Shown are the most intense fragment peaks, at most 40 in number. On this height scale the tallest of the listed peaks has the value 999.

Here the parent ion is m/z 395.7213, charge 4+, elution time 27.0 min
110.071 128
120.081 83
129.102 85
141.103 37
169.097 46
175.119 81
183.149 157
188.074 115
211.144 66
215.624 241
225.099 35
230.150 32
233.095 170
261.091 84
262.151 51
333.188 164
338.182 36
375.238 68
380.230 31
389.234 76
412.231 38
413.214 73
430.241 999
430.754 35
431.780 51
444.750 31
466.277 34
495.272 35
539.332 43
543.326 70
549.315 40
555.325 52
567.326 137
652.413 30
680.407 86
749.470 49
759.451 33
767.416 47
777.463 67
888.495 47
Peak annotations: 175.119 is y1 +R, 262.151 is y2 +S, 333.188 is y3 +A, 430.241 is y4 +P, 215.624 is y4^2, 543.326 is y5 +I, 767.416 is y7 +SH, 555.325 is y10^2 +TKI, 261.091 is b2 +ME, 412.231 is y4-18, 413.214 is y4-17, 233.095 is a2, 141.103 is int. PA-28, 169.097 is int. PA, 183.149 is int. PI-28, 211.144 is int. PI, 225.099 is int. SH, 230.150 is int. TK, 338.182 is int. ISH, 466.277 is int. KISH, 110.071 is imm. H
Match: MEPITKISHIPASR
Confidence in the match: 99%
Modified residues: none
Molecular formula: C69H118N20O20S
Calculated monoisotopic mass: 1578.8552 Da
Mass error: +0.6 ppm
Matched intensity: 70%
Precursor neutral mass: 1578.856 Da
Order taken from the database: M1-E2, P3-I4, T5-I7, S8-H9

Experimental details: The sample: run type: standard. Fragmentation was carried out by HCD. These are synthetic peptides, not a digest.